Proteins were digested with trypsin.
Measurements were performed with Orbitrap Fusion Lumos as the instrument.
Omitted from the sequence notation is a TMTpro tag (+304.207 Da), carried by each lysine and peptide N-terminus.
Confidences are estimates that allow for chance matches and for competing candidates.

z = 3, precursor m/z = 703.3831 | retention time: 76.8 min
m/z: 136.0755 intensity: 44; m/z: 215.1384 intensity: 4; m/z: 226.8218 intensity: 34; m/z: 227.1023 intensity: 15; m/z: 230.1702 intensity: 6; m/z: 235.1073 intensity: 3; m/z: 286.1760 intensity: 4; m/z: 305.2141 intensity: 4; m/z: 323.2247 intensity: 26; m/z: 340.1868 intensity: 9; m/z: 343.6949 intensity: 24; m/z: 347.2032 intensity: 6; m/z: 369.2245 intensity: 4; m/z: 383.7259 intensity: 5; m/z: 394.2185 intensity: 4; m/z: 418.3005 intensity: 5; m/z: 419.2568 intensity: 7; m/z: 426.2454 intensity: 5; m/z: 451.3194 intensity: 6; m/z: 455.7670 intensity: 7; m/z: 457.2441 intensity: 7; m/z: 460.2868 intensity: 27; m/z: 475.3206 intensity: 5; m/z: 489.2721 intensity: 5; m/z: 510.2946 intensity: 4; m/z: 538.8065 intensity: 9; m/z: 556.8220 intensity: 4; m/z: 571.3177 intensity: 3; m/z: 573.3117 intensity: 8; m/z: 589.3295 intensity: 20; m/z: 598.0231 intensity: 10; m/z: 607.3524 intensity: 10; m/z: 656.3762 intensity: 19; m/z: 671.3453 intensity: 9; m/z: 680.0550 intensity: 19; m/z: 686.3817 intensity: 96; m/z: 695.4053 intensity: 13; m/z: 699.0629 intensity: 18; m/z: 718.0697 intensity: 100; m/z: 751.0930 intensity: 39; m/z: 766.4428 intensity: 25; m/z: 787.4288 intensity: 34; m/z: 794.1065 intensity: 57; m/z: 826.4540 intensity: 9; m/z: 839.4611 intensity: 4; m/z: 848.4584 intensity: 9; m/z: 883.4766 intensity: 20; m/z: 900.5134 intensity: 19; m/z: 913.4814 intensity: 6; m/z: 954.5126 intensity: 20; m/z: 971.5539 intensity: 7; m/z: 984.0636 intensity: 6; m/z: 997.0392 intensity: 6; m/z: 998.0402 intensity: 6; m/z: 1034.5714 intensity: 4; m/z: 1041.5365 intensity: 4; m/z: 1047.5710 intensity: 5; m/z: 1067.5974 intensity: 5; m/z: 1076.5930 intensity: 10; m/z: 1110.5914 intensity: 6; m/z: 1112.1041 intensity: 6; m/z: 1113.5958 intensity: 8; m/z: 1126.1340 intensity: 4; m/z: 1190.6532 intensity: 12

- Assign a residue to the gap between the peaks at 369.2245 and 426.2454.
  The interval measures 57.0209 and matches glycine (G), residue mass 57.0215.

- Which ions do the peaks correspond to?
  136.0755 is immonium Y; 305.2141 is tag ion; 369.2245 is y3; 418.3005 is b1; 426.2454 is y4; 475.3206 is b2; 573.3117 is y5; 695.4053 is b4; 766.4428 is b5; 826.4540 is y8; 883.4766 is y9; 913.4814 is b6; 954.5126 is y10; 1041.5365 is b7; 1067.5974 is y11

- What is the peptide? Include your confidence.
  1. LGYGAM[+15.9949]QLAGPGVFGPPR (99%)

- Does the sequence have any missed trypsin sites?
  None present.

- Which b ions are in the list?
  b1, b2, b4, b5, b6 and b7.

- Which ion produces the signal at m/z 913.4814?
  m/z 913.4814, ion b6, the first 6 residues (LGYGAM), charge 1+.